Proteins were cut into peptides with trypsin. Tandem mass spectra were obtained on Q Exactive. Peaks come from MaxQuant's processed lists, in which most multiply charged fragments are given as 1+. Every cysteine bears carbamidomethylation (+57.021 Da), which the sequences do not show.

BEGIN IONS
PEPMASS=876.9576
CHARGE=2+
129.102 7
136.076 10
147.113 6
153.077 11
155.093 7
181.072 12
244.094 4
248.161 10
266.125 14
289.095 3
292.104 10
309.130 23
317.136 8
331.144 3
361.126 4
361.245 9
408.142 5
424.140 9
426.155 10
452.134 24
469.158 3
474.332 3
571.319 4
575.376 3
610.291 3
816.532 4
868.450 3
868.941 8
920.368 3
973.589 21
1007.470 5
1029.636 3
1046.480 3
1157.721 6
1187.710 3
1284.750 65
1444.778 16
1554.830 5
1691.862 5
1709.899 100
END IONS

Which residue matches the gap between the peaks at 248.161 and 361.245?
Taking the difference yields 113.084, in agreement with leucine or isoleucine (L/I), residue mass 113.084.

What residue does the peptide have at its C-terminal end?
Lysine, K.

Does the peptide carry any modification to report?
Yes: carbamylation on the N-terminus.

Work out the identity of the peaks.
y1-H2O: 129.10
y1: 147.11
a1: 153.08
b1: 181.07
y2: 248.16
int. QC: 289.10
b2-NH3: 292.10
b2: 309.13
y3: 361.25
b3-NH3: 452.13
b3: 469.16
y4: 474.33
y5: 575.38
y7: 816.53
parent-NH3^2+: 868.45
b8-NH3: 920.37
y9: 1029.64
y11: 1187.71
y12: 1284.75
y13: 1444.78
y14-H2O: 1554.83

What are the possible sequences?
* (carb)-HQCPSANVLQTLLTK (prob. 0.90)

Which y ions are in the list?
y1, y2, y3, y4, y5, y7, y9, y11, y12 and y13.

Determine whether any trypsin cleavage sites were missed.
No site was missed.

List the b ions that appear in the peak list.
b1, b2 and b3.

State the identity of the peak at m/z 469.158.
At m/z 469.158: b3, corresponding to the first 3 residues (HQC), charge 1+.